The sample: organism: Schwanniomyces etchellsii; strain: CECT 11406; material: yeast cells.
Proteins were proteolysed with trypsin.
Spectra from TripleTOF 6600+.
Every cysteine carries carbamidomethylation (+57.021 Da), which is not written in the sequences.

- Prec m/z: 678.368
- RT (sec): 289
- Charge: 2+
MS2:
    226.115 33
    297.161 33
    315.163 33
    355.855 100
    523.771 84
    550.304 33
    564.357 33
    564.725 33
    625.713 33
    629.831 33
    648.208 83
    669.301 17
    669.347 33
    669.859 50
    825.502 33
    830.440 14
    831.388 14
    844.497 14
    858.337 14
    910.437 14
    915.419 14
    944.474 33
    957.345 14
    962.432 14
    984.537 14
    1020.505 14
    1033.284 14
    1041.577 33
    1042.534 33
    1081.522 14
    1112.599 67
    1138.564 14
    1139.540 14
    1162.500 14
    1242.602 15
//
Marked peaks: 825.502 y8, 1041.577 y10, 1112.599 y11, 315.163 b3, 944.474 b10, 1081.522 b11, 226.115 b2-H2O, 297.161 b3-H2O, 669.859 p-NH3++
Peptide matches:
  DKASELSAAAHKK: very likely
Modified residues: none; Calculated mass: 1354.7205 Da; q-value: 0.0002; Neutral mass: 1354.721 Da